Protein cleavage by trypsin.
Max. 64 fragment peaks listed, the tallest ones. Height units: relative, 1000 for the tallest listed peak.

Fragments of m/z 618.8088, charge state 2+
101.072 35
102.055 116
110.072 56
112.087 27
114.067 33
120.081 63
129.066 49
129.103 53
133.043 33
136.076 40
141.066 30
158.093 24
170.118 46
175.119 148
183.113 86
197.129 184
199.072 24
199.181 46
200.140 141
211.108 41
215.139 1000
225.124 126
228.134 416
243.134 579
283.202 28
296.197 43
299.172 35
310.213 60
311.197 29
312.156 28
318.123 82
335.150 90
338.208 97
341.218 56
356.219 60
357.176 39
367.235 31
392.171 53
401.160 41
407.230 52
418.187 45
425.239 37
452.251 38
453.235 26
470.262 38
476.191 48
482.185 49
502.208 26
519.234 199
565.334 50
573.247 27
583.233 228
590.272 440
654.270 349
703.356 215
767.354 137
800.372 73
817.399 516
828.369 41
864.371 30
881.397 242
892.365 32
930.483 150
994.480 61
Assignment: ELINLATM[Oxidation]C[Carbamidomethyl]R
ID confidence: 0.99
Modified residues: oxidation on M8 and carbamidomethylation on C9 | Chemical formula: C50H89N15O17S2 | Share of listed intensity explained: 80% | Backbone bonds with an ion: 8 of 9 | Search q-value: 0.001
Peak labels: 102.055 a1; 112.087 R-NH3 immonium; 133.043 C(cam) immonium; 158.093 y1-NH3; 175.119 y1; 200.140 int. IN-CO; 215.139 a2; 225.124 b2-H2O; 228.134 int. IN; 243.134 b2; 299.172 int. NLA; 318.123 y2-NH3; 335.150 y2; 338.208 b3-H2O; 341.218 int. LIN; 356.219 b3; 418.187 y3-CH4SO; 452.251 b4-H2O; 453.235 b4-NH3; 470.262 b4; 482.185 y3; 519.234 y4-CH4SO; 565.334 b5-H2O; 583.233 y4; 590.272 y5-CH4SO; 654.270 y5; 703.356 y6-CH4SO; 767.354 y6; 817.399 y7-CH4SO; 864.371 y7-NH3; 881.397 y7; 930.483 y8-CH4SO; 994.480 y8